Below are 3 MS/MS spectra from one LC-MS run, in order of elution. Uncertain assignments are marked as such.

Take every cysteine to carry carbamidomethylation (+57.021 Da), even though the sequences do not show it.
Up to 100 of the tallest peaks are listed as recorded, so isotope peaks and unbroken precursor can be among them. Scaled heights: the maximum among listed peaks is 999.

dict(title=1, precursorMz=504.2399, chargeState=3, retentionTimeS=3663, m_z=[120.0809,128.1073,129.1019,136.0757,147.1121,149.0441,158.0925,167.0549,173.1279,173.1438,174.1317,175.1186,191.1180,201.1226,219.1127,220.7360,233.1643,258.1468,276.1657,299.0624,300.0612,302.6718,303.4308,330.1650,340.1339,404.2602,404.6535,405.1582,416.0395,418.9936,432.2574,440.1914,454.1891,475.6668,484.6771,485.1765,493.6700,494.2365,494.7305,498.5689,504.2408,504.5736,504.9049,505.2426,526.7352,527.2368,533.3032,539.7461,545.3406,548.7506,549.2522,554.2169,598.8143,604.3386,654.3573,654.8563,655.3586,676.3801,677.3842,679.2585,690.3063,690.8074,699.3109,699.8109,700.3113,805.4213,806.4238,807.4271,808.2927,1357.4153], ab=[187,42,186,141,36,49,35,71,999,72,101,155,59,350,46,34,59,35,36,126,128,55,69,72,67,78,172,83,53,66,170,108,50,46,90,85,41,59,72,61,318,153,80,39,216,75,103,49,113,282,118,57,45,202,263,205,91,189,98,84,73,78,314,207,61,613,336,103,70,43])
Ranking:
#1 ISVDPEEVAEKTR and a calcium ion in place of two protons (+37.947 Da), position not fixed by the fragments (90%)
Fragment assignments:
158.09: y1-NH3
173.13: a2
174.13: a2 13C
175.12: y1
201.12: b2
258.15: y4-H2O++
276.17: y2
302.67: y5++
404.26: y3
498.57: precursor-NH3+++
504.24: precursor+++
504.57: precursor+++ 13C
504.90: precursor+++ 13C2
505.24: precursor+++ 13C3
533.30: y4
539.75: y9-H2O++
548.75: y9++
549.25: y9++ 13C
604.34: y5
679.26: b6
690.31: y12-H2O++
690.81: y12-H2O++ 13C
699.31: y12++
699.81: y12++ 13C
700.31: y12++ 13C2
808.29: b7

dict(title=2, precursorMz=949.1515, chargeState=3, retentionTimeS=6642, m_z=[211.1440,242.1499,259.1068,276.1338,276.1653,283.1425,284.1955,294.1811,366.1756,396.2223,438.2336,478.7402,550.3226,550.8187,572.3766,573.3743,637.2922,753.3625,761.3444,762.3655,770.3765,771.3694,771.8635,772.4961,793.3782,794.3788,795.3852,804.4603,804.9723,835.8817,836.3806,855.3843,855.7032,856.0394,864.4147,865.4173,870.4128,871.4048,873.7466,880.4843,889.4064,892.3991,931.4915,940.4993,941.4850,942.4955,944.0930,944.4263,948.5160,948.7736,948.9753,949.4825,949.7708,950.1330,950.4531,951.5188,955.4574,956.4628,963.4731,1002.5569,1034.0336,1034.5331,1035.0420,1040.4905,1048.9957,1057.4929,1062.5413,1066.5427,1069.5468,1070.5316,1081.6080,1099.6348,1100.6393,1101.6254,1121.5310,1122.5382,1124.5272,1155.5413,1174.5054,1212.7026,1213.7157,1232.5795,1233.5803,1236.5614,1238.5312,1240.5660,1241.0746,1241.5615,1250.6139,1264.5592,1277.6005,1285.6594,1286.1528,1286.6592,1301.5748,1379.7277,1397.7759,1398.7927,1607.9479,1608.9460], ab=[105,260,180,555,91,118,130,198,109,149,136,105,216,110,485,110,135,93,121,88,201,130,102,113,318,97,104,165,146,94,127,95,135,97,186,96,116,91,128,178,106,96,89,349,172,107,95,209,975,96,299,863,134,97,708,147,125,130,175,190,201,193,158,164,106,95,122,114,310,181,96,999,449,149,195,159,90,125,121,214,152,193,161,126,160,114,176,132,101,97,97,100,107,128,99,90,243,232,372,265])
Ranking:
#1 FQAGELDW[Oxidation]AGM[Oxidation]PLGQLPTESLPSLKK (35%)
#2 something unlisted (65%)
Fragment assignments:
259.11: b2-NH3
276.13: b2
396.22: int PLGQ
550.32: y10++
572.38: y5
761.34: b7
772.50: y7
804.46: y15++
1034.03: y19-H2O++
1034.53: y19-H2O++ 13C
1035.04: y19-H2O++ 13C2
1081.61: y10-H2O
1099.63: y10
1100.64: y10 13C
1212.70: y11
1213.72: y11 13C
1238.53: b11
1285.66: y24++
1286.15: y24++ 13C
1286.66: y24++ 13C2
1397.78: y13
1607.95: y15
1608.95: y15 13C

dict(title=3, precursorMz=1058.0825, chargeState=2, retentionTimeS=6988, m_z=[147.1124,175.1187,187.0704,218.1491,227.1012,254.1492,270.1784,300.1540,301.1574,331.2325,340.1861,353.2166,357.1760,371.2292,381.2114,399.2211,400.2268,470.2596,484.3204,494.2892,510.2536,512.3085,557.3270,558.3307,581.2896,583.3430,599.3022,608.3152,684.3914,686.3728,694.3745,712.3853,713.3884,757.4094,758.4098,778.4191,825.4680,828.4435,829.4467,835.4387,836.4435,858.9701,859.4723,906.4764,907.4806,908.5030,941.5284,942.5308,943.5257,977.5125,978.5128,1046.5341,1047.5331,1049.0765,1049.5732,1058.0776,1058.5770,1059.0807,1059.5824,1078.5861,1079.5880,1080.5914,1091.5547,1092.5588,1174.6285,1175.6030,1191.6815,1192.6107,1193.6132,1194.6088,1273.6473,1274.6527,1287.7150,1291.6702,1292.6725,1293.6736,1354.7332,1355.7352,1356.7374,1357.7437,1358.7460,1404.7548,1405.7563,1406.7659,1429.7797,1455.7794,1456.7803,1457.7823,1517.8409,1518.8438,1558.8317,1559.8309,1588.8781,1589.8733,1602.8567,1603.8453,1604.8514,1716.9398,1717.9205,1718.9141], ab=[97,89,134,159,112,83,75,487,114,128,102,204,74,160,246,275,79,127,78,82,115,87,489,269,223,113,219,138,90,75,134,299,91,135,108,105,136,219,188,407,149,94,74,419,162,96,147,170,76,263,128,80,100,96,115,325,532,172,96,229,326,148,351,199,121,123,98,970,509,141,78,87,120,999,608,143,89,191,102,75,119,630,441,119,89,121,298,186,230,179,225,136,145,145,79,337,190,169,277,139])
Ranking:
#1 EGLVLFTYLHLAAEPELAK as its M+1 isotope (99%)
Fragment assignments:
147.11: y1
187.07: b2
218.15: y2
270.18: int GLV
300.15: b3
301.16: b3 13C
331.23: y3
340.19: int PEL
371.23: a4
381.21: b4-H2O
399.22: b4
400.23: b4 13C
494.29: b5-H2O
512.31: b5
557.33: y5
558.33: y5 13C
686.37: y6
757.41: y7
758.41: y7 13C
828.44: y8
829.45: y8 13C
941.53: y9
942.53: y9 13C
943.53: y9 13C2
1049.08: precursor-NH3++
1049.57: precursor-NH3++ 13C
1078.59: y10
1079.59: y10 13C
1080.59: y10 13C2
1174.63: y11-NH3
1191.68: y11
1354.73: y12
1355.74: y12 13C
1356.74: y12 13C2
1357.74: y12 13C3
1455.78: y13
1456.78: y13 13C
1457.78: y13 13C2
1602.86: y14

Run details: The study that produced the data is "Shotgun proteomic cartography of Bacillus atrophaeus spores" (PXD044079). Sample: Bacillus atrophaeus ATCC 9372. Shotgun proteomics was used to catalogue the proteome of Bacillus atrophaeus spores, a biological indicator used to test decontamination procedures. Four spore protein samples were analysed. Conditions of this sample: strain: ATCC 9372; material: spores; extract: SDS-PAGE single band, trypsin digest. Enzyme used for proteolysis: trypsin. The mass spectrometer used for acquisition was Q Exactive HF.